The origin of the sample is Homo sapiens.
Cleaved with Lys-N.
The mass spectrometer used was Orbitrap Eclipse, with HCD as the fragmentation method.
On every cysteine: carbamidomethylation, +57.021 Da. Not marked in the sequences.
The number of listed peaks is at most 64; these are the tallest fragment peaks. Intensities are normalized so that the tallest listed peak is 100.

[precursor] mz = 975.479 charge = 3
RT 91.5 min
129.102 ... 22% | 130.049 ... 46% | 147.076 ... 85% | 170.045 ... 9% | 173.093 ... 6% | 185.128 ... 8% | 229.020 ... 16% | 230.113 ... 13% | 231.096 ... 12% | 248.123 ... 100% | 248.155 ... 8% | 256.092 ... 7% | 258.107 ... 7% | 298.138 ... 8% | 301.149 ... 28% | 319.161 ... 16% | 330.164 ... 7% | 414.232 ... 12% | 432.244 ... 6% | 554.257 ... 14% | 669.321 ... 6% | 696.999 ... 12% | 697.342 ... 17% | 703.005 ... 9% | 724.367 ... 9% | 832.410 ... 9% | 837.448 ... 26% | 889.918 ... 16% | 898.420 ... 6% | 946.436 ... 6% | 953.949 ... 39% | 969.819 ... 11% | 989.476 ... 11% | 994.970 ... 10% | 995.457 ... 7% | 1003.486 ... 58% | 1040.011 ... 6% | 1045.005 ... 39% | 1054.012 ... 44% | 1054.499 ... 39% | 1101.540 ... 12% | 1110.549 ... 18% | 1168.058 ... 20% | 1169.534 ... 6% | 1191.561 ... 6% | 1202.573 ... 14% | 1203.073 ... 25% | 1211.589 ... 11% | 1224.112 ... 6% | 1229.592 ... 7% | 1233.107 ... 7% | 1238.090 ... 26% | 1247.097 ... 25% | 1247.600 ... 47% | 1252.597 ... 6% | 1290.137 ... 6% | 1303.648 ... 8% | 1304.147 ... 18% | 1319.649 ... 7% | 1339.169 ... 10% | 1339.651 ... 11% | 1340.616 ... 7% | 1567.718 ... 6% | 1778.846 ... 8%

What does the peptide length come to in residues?
26 residues in total.

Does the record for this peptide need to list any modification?
Modifications to report: none.

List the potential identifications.
KYFDLGLPNRDQTDDQVTIDSALATQ [very strong]

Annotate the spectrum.
130.049 y1-17; 147.076 y1; 173.093 int(AT); 185.128 int(AL); 230.113 y2-18; 231.096 y2-17; 248.123 y2; 301.149 y3-18; 319.161 y3; 330.164 int(TID); 414.232 y4-18; 432.244 y4; 554.257 b4; 724.367 b6; 832.410 b14^2; 837.448 b7; 889.918 b15^2; 953.949 b16^2; 969.819 p-17^3; 994.970 b17-17^2; 1003.486 b17^2; 1045.005 b18-18^2; 1054.012 b18^2; 1101.540 b19-18^2; 1110.549 b19^2; 1168.058 b20^2; 1202.573 b21-18^2; 1203.073 b21-17^2; 1211.589 b21^2; 1238.090 b22-18^2; 1247.097 b22^2; 1247.600 b22^2 iso1; 1303.648 b23^2; 1304.147 b23^2 iso1; 1339.169 b24^2; 1778.846 b15

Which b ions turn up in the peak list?
b4, b6, b7, b14, b15, b16, b17, b18, b19, b20, b21, b22, b23 and b24.

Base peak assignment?
m/z 248.123, ion y2, the last 2 residues (TQ), charge 1+.

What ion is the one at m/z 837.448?
m/z 837.448 is assigned as b7, that is, the first 7 residues (KYFDLGL), charge 1+.

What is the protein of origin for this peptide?
Isocitrate dehydrogenase [NADP], mitochondrial (IDH2, P48735), residues 80 to 105.